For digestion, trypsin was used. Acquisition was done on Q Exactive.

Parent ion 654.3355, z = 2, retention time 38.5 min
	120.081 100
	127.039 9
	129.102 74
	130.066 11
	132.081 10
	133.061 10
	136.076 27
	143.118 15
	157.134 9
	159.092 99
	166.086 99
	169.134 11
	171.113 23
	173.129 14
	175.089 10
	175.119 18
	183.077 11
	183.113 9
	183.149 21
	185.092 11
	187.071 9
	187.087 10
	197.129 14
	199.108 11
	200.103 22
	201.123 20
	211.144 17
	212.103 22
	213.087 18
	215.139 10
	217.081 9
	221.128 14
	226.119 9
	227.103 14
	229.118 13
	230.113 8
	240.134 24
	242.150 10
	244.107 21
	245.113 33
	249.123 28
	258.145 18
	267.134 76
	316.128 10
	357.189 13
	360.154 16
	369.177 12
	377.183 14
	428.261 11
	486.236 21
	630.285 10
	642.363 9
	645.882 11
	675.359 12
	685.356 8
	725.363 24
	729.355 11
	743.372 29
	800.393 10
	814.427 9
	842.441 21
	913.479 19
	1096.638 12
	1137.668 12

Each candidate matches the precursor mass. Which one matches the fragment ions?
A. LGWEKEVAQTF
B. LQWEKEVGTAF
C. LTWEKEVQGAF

A

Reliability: secure, 99%
Peaks accounted for: 120.081 = Imm-F, 143.118 = a2, 159.092 = Imm-W, 166.086 = y1, 171.113 = b2, 200.103 = internal AQ, 201.123 = internal EV-CO, 212.103 = internal QT-H2O, 229.118 = internal EV, 230.113 = internal QT, 240.134 = internal EK-H2O, 244.107 = internal GW, 249.123 = y2-H2O, 258.145 = internal EK, 267.134 = y2, 316.128 = internal WE, 357.189 = b3, 377.183 = y3-H2O, 486.236 = b4, 725.363 = b6-H2O, 743.372 = b6, 842.441 = b7, 913.479 = b8